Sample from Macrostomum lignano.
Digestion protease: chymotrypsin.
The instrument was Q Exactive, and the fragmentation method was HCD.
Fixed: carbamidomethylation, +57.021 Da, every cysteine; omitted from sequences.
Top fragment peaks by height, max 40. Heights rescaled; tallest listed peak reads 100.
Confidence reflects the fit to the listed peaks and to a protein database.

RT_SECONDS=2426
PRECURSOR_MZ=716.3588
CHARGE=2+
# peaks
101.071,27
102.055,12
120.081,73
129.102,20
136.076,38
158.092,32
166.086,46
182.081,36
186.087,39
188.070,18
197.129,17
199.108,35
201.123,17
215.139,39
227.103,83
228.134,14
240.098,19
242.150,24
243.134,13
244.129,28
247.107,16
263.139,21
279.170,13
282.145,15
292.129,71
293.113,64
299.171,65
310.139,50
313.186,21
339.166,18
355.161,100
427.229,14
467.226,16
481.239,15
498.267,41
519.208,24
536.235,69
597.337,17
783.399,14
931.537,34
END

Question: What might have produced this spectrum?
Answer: NALQAVADLPEQY
Confidence: 99%
Not ruled out: nothing close

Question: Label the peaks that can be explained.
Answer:
- Imm-Q, 101.071
- Imm-E, 102.055
- Imm-Y, 136.076
- a2, 158.092
- y1, 182.081
- b2, 186.087
- internal-PE-CO, 199.108
- internal-PE, 227.103
- internal-LQ, 242.150
- b3-NH3, 282.145
- y2-H2O, 292.129
- y2-NH3, 293.113
- b3, 299.171
- y2, 310.139
- internal-ALQ, 313.186
- internal-PEQ, 355.161
- b4, 427.229
- b5-NH3, 481.239
- b5, 498.267
- y4-NH3, 519.208
- y4, 536.235
- b6, 597.337
- b8, 783.399

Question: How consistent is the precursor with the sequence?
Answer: Expected m/z 716.3594; deviation -0.8 ppm.